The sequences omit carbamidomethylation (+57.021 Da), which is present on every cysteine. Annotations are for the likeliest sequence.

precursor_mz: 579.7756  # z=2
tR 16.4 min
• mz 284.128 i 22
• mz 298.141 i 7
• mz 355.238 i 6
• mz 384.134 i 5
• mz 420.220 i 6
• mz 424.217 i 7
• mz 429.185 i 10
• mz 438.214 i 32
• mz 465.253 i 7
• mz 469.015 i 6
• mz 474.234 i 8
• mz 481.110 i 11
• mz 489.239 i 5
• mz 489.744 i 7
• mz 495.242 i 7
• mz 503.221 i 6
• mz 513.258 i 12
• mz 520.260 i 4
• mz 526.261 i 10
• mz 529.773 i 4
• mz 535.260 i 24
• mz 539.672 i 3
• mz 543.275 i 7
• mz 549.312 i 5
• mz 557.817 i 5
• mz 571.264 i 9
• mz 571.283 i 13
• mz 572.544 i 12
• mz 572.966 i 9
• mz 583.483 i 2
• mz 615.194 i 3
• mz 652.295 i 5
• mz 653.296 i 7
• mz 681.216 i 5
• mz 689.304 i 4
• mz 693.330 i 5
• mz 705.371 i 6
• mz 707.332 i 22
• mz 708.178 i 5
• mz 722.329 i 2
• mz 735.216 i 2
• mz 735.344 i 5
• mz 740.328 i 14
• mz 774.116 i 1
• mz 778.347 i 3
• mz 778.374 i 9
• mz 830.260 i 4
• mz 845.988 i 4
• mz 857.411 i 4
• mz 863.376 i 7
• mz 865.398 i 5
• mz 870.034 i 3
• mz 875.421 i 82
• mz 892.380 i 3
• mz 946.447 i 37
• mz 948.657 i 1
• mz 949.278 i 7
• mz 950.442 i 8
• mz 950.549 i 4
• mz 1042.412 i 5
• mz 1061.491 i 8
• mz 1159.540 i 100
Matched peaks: [(420.220, "y4"), (707.332, "y7"), (778.374, "y8"), (875.421, "y9"), (438.214, "y9²⁺"), (1061.491, "y11"), (284.128, "b3"), (652.295, "b7"), (489.239, "y5-H2O"), (857.411, "y9-H2O"), (571.264, "precursor-NH3²⁺"), (298.141, "internal PAE")]
Matches:
  PDAPAEASTSGR, probability 99%
PTMs: none
Precursor error: +4.6 ppm
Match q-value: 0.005
Organism: Chlamydomonas reinhardtii
Specificity: one end was not made by the enzyme

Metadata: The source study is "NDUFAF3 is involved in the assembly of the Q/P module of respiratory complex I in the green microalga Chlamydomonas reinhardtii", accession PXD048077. organism=Chlamydomonas reinhardtii. The study asks how mitochondrial complex I, including the ferredoxin bridge and carbonic anhydrase domain, is assembled in Chlamydomonas reinhardtii, focusing on the assembly factor NDUFAF3. Mitochondria from a strain with C-terminally 3xFLAG-tagged NDUFAF3 were used for anti-FLAG immunoprecipitations, compared with wild-type mitochondria. Protein G immunoprecipitations with or without TYKY antibodies were also run, and interacting proteins were identified by mass spectrometry. The sample: material: purified mitochondria; extract: immunoprecipitation eluate. Protease used: trypsin. The mass spectrometer used for acquisition was Q Exactive.